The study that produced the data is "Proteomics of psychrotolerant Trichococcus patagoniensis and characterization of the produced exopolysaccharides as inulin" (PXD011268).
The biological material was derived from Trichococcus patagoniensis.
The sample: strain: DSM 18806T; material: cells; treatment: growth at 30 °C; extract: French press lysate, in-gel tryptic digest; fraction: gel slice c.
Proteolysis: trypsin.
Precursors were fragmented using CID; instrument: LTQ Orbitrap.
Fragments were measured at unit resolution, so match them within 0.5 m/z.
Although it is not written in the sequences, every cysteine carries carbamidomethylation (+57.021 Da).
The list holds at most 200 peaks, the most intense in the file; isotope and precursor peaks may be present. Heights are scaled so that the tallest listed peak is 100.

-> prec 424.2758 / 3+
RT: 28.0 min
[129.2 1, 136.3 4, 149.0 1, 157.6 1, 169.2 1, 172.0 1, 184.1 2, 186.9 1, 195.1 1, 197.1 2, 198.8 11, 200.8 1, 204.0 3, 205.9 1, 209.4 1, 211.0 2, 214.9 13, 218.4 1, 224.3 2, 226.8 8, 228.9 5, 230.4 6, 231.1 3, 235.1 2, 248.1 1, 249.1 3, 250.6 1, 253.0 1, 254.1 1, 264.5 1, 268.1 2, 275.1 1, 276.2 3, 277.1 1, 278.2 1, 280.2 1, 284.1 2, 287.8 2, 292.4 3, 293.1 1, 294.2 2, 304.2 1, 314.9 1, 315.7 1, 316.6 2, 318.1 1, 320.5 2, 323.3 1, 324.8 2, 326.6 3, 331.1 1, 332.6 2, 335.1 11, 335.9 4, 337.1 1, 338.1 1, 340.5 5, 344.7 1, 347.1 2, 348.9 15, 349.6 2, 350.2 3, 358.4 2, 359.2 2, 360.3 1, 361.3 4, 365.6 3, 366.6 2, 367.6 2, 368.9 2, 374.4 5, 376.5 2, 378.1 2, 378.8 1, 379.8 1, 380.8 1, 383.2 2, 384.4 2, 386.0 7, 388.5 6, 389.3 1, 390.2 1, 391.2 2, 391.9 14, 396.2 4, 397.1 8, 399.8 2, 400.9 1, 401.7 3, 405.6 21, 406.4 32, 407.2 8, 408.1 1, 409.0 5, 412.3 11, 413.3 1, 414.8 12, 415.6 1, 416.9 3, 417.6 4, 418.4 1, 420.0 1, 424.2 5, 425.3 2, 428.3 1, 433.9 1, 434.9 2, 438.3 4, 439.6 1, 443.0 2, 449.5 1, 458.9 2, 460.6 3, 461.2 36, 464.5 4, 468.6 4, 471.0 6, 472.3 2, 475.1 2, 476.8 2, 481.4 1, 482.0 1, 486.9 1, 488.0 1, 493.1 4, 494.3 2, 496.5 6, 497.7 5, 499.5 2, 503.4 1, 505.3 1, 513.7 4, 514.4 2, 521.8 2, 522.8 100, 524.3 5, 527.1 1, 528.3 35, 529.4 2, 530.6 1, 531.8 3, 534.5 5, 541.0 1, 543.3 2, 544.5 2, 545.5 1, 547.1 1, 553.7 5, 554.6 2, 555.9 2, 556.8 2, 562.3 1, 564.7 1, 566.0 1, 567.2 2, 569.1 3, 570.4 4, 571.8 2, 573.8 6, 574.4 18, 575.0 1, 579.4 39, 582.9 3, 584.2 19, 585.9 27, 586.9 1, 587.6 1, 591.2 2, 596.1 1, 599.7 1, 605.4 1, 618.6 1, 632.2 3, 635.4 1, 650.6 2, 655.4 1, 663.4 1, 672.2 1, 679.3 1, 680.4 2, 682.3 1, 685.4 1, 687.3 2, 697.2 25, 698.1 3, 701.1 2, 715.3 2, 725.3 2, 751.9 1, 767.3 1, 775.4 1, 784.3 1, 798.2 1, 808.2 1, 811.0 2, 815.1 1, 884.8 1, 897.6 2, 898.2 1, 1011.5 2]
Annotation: [(461.2, "y5"), (574.4, "y6"), (687.3, "y7"), (522.8, "y10^2"), (579.4, "y11^2"), (584.2, "b5"), (697.2, "b6"), (405.6, "b7^2"), (335.1, "y7-H2O^2"), (348.9, "y10^3 or b6^2"), (698.1, "b6 M+1")]
Best candidate: LIKTQLLSGGLK - confident
Elemental formula: C58H107N15O16
Error: +2.8 ppm
Bonds covered: 5 of 11
Protein match: Phosphate acyltransferase (plsX, A0A2T5IAE9)
Protein positions: 250-261
Measured neutral mass: 1269.806 Da